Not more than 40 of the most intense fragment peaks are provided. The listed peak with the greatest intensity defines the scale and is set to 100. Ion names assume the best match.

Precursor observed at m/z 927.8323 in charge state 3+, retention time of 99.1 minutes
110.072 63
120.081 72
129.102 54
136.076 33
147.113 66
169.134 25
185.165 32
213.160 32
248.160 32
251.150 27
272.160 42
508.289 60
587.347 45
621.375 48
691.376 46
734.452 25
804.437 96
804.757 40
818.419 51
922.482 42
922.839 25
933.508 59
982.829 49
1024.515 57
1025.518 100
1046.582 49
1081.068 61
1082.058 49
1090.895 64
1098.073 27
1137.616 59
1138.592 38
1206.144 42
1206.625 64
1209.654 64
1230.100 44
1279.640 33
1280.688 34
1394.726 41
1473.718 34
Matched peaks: 147.11 [y1 +K], 248.16 [y2 +T], 587.35 [y5 +PEL], 1024.52 [y18++], 1081.07 [y19++ +I], 1137.62 [y20++ +L], 1206.14 [y21++ +H], 272.16 [b3 +SAI], 508.29 [b5 +VH], 621.38 [b6 +L], 734.45 [b7 +I], 1098.07 [b20++], 129.10 [y1-H2O], 110.07 [imm. H], 136.08 [imm. Y]
Sequences that fit:
1. SAIVHLINYQDDAELATRALPELTK, probable, 90%
Mods: none | Molecular formula: C123H201N33O40 | Calculated mass: 2780.4709 Da | Explained intensity: 37% | Bond coverage: 8 of 24 | Species: Mus musculus | Neutral mass: 2780.475 Da

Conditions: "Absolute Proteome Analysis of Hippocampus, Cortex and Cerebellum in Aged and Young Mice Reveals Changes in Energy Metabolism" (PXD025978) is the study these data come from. The sample derives from Mus musculus. Sample details: strain: C57BL/10J; extract: SDS lysate, MED FASP LysC and trypsin digest. Protein digestion was performed with trypsin. The mass spectrometer used was Q Exactive HF, with HCD as the fragmentation method.